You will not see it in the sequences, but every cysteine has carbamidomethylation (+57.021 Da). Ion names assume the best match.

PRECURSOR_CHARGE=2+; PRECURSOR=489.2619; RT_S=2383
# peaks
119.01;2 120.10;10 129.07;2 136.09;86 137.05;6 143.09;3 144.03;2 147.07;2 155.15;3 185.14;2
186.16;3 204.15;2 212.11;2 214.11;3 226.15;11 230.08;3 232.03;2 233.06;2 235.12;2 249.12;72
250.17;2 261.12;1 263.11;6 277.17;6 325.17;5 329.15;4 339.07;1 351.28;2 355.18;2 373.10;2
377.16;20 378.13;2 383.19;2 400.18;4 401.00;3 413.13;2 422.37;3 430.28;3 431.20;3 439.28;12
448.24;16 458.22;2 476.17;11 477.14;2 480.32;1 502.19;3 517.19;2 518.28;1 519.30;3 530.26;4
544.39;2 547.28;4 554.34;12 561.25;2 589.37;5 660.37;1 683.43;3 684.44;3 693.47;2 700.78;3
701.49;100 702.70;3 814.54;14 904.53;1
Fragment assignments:
| m/z | ion |
|---|---|
| 155.15 | y1 +K(+8.01) |
| 226.15 | y2 +A |
| 325.17 | y3 +V |
| 439.28 | y4 +N |
| 554.34 | y5 +D |
| 701.49 | y6 +F |
| 814.54 | y7 +I |
| 277.17 | b2 +YI |
| 683.43 | y6-H2O |
| 249.12 | a2 |
| 120.10 | Imm-F |
Interpretation: YIFDNVAK(+8.01) 99%
Modifications: a heavy SILAC label on K8
Chemical formula: C40[13C]6H68N8[15N]2O13
Error: -1.7 ppm
Intensity explained: 49%
Source protein: Reticulocalbin-1 (RCN1, Q15293)
Location: 115-122
Taxon: Homo sapiens

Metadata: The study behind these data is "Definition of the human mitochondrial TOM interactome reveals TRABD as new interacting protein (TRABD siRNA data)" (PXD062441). Sampled organism(s): Homo sapiens. The sample: strain: HEK293 Flp-In T-REx; material: whole cell lysate; medium: SILAC DMEM high glucose with 10% dialyzed FBS; time: 72 h after siRNA transfection; silac mix: TRABD siRNA versus non-targeting siRNA. The protease used was trypsin. How were the spectra acquired? On Orbitrap Ascend, using HCD. Fragment m/z values are accurate only to about 0.5.